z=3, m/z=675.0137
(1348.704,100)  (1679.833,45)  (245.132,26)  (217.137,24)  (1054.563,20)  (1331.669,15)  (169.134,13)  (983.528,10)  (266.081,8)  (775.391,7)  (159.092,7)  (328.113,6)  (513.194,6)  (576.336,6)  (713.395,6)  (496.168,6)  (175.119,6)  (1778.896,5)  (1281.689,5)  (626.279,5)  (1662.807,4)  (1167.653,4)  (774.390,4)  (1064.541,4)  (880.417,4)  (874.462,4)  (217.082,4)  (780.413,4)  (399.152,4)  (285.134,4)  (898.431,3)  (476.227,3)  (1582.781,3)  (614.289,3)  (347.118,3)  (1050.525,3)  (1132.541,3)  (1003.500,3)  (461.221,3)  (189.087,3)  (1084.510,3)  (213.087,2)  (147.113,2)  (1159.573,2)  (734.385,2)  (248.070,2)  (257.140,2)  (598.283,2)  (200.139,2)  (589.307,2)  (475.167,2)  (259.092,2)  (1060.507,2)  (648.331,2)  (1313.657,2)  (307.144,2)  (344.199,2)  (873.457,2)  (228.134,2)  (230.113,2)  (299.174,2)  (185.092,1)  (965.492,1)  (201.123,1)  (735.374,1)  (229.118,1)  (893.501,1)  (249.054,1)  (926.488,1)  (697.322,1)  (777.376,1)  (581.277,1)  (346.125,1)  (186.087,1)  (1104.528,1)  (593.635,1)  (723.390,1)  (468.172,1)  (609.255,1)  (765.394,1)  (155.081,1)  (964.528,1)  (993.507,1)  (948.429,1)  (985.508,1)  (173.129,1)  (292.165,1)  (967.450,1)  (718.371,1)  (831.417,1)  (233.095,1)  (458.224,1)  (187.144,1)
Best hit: IMVPDDANIAGNVHGGTTLK (high)
Formula: C86H143N25O29S | Intensity explained: 40% | Cleavages seen: 12 of 19 | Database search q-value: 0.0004 | Protein's organism: Nematostella vectensis | Precursor neutral mass: 2022.019 Da
Peak annotations: 147.11 [y1], 217.14 [a2], 245.13 [b2], 328.11 [int. PDD], 344.20 [b3], 399.15 [int. PDDA], 513.19 [int. PDDAN], 576.34 [y6], 593.64 [y18³⁺], 626.28 [int. PDDANI], 713.40 [y7], 734.39 [y15²⁺], 831.42 [y17-H2O²⁺], 983.53 [y10], 1054.56 [y11], 1167.65 [y12], 1281.69 [y13], 1582.78 [y16], 1662.81 [b17], 1679.83 [y17], 1778.90 [y18]

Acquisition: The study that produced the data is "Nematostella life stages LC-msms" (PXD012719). Sample source (organism): Nematostella vectensis. The proteins were cleaved with trypsin. The instrument in this experiment was Q Exactive. Peaks come from MaxQuant's processed lists, in which most multiply charged fragments are given as 1+.